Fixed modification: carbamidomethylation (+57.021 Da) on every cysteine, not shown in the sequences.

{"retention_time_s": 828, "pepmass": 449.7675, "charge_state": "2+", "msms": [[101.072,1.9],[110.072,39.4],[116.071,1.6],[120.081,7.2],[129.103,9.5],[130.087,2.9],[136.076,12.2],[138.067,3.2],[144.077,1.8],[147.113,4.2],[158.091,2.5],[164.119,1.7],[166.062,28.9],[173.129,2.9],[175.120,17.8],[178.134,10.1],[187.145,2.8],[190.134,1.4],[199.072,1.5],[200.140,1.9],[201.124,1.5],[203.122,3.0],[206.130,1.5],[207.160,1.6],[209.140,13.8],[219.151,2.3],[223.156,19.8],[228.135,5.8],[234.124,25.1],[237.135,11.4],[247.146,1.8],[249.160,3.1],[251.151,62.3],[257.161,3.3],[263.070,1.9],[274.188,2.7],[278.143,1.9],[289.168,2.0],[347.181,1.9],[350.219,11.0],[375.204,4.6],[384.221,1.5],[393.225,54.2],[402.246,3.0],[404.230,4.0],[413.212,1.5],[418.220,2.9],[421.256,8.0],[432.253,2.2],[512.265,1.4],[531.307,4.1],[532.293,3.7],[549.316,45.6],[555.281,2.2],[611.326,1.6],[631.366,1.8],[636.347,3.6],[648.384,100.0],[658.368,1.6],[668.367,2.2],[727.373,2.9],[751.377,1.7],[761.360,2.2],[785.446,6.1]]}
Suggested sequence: LHVQFVR (0.99)
Chemical formula: C42H67N13O9
Theoretical neutral mass: 897.5185 Da
Backbone bonds with an ion: 6 of 6
Neutral mass: 897.520 Da
Order taken from the database: none
Ion assignments:
y5	648.384
b2	251.151
y6++	393.225
y4	549.316
immonium H	110.072
a2	223.156
y1	175.120
HV-CO internal	209.140
HV internal	237.135
b3	350.219
y3	421.256
immonium F	120.081
y6	785.446
VQ internal	228.135
VQF internal	375.204
y4-H2O	531.307
y3-NH3	404.230
y4-NH3	532.293
y2-NH3	257.161
y2	274.188
y1-NH3	158.091
FV-CO internal	219.151
VQ-CO internal	200.140
immonium Q	101.072
FV internal	247.146
HVQF internal	512.265

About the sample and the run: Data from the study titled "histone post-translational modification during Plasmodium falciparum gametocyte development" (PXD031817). The biological material was derived from Plasmodium falciparum 3D7. Sample details: strain: 3D7; material: gametocytes; extract: acid-extracted histones, in-gel digest. The digesting enzyme was trypsin. MS instrument: Q Exactive Plus.